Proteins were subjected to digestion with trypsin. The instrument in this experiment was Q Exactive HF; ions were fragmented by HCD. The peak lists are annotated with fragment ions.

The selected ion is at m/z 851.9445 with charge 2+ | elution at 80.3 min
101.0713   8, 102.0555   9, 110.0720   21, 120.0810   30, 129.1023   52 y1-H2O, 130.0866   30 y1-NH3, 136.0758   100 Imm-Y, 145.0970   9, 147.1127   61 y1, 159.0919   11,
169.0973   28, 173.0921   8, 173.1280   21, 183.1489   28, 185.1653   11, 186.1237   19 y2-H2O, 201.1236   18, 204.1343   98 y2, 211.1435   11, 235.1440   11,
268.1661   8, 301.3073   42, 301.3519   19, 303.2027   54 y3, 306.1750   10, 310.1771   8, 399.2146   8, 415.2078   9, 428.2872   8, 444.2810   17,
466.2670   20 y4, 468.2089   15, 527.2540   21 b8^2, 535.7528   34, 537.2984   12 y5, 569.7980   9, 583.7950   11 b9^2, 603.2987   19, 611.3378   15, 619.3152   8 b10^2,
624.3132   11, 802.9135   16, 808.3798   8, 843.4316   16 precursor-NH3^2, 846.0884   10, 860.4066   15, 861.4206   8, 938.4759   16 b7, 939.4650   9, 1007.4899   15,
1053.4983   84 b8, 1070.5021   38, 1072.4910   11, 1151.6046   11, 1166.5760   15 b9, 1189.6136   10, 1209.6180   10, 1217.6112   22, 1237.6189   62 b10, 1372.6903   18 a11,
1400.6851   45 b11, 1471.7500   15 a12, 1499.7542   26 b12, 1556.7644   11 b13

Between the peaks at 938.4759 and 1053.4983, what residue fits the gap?
A residue mass of 115.0269, that of aspartate (D), matches the observed gap of 115.0224.

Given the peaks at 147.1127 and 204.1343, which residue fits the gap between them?
The residue mass of glycine (G) is 57.0215, which matches the gap of 57.0216.

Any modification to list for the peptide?
No, none to report.

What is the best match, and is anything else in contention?
#1 RLYYNLDDIAYVGK (near certain)